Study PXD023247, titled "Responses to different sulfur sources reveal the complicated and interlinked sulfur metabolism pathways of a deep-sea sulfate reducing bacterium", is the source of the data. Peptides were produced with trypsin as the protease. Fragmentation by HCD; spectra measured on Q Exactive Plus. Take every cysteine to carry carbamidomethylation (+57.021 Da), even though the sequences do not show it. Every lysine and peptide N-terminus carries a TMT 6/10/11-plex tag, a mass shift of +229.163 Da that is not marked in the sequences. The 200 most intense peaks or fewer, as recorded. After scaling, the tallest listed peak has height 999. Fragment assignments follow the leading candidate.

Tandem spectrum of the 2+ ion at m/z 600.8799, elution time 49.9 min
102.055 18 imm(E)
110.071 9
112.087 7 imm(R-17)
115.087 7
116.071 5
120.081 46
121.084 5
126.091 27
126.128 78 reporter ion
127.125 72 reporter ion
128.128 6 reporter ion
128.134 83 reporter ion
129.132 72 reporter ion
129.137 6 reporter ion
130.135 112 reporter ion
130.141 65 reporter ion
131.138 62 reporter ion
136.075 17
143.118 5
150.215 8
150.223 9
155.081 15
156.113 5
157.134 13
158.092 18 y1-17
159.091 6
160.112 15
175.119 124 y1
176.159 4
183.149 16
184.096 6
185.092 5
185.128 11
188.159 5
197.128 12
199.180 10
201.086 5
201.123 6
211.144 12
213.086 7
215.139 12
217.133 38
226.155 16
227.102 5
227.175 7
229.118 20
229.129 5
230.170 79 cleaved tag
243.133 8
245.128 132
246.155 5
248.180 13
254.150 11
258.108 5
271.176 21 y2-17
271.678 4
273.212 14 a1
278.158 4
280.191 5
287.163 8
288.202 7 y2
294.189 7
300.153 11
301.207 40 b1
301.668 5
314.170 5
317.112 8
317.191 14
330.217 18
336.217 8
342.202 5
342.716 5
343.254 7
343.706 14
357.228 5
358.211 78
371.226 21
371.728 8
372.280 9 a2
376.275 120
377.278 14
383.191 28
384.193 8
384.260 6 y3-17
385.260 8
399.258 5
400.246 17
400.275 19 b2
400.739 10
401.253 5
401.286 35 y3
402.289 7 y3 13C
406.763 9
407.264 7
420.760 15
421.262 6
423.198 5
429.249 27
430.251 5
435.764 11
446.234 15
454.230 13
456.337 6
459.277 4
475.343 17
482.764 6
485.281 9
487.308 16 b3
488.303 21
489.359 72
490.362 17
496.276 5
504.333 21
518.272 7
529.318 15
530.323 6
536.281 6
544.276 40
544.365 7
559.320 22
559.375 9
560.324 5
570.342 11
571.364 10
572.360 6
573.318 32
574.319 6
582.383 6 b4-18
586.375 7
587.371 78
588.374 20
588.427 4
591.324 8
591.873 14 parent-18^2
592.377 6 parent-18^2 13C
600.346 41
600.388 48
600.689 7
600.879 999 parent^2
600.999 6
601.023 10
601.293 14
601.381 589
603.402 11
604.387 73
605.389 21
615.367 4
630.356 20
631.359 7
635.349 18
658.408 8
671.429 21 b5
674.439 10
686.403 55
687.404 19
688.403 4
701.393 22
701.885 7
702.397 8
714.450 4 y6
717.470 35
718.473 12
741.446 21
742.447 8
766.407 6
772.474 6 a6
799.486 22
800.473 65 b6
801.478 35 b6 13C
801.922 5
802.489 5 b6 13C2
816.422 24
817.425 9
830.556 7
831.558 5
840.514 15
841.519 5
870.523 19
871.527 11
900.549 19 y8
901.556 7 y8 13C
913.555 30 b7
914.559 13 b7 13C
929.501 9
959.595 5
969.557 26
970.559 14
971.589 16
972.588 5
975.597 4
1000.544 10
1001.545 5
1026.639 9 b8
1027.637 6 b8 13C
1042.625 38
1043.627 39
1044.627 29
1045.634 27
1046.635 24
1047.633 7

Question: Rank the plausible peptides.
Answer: AVSLAELLR
P(correct): 0.99

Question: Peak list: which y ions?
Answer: y1, y2, y3, y6 and y8.

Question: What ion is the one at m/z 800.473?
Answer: The m/z 800.473 peak is b6, meaning the first 6 residues (AVSLAE), charge 1+.